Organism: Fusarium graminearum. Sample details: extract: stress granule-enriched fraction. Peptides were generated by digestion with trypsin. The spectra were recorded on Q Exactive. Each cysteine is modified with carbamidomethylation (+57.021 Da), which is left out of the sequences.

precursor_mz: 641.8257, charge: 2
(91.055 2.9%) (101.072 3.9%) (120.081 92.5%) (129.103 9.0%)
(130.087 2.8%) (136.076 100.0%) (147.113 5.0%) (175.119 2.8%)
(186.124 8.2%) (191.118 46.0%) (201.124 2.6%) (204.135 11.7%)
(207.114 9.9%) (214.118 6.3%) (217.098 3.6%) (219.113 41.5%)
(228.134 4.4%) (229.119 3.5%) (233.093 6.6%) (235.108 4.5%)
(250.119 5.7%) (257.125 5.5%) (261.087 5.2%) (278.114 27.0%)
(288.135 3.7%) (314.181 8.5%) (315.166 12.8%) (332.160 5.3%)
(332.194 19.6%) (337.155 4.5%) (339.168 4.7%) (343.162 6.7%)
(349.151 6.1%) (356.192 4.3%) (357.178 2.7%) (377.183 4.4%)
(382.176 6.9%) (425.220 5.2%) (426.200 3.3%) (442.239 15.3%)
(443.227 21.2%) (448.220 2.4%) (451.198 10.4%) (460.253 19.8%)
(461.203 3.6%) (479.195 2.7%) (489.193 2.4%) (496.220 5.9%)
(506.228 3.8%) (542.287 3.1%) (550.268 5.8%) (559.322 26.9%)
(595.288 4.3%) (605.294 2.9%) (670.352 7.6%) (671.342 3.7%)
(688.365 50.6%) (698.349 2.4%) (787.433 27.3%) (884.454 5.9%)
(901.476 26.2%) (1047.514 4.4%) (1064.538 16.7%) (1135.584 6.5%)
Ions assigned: 147.113 y1, 204.135 y2, 332.194 y3, 460.253 y4, 559.322 y5, 688.365 y6, 787.433 y7, 901.476 y8, 1064.538 y9, 1135.584 y10, 219.113 b2, 382.176 b3, 496.220 b4, 595.288 b5, 129.103 y1-H2O, 130.087 y1-NH3, 186.124 y2-H2O, 314.181 y3-H2O, 315.166 y3-NH3, 443.227 y4-NH3, 670.352 y6-H2O, 671.342 y6-NH3, 884.454 y8-NH3, 442.239 y8-H2O^2, 1047.514 y9-NH3, 479.195 b4-NH3, 191.118 a2, 201.124 int. VE-CO, 207.114 int. AY-CO, 214.118 int. NV, 228.134 int. VQ, 229.119 int. VE, 235.108 int. AY, 250.119 int. YN-CO, 257.125 int. QQ, 278.114 int. YN, 339.168 int. EVQ-H2O, 343.162 int. NVE, 349.151 int. AYN, 356.192 int. VQQ, 357.178 int. EVQ, 377.183 int. YNV, 448.220 int. AYNV, 506.228 int. YNVE, 101.072 Q immonium, 120.081 F immonium, 136.076 Y immonium
Suggested sequence: FAYNVEVQQGK
How sure: confident
Calculated monoisotopic mass: 1281.6354 Da
Share of listed intensity explained: 91%
Backbone bonds with an ion: 10 of 10
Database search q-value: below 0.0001